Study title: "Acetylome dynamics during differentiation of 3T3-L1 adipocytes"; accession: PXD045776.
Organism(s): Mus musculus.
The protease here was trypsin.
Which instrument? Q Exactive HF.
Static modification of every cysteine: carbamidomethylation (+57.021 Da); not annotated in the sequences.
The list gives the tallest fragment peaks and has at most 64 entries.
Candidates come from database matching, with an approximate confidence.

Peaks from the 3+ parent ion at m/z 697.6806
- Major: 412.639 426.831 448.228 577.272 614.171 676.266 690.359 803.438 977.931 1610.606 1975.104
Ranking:
#1 LCLPDFDK[Acetyl]QELLECIR (confidence 85%)
Mods: acetylation on K8; Share of listed intensity explained: 42%; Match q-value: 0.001; Residues the ladder does not order: L1-E10, C14-R16
Labelled peaks:
m/z 448.228: y3
m/z 577.272: y4
m/z 690.359: y5
m/z 803.438: y6